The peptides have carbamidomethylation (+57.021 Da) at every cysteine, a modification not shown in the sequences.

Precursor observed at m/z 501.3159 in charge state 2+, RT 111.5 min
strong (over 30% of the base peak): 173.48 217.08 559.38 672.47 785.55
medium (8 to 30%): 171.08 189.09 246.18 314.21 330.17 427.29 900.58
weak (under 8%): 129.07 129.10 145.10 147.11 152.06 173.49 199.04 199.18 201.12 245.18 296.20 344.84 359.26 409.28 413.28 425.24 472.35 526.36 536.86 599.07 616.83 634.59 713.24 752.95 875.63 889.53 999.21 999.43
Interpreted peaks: y1-H2O = 129.10, y1 = 147.11, a2 = 189.09, internal-LS = 201.12, b2 = 217.08, y2 = 246.18, internal-LLS-H2O = 296.20, internal-LLS = 314.21, b3 = 330.17, y3 = 359.26, internal-SLIV = 413.28, b4-H2O = 425.24, internal-LLSL = 427.29, y4 = 472.35, y5 = 559.38, y6 = 672.47, y7 = 785.55, y8 = 900.58
Putative peptide: TDLLSLIVK
Confidence: 99%
Next best: -
Monoisotopic mass: 1000.6168 Da
Error: +0.4 ppm
Explained intensity: 58%
Bonds covered: 8 of 8
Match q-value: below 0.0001
Protein match: Uncharacterized protein (CHLRE_17g709950v5, A0A2K3CPK4)
Protein's organism: Chlamydomonas reinhardtii

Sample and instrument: This one is from Chlamydomonas reinhardtii. Sample details: material: soluble secretome of mating gametes; extract: SDS-PAGE gel slice, tryptic digest. Digestion was done with trypsin. The spectra come from Orbitrap Fusion, and fragmentation was by HCD.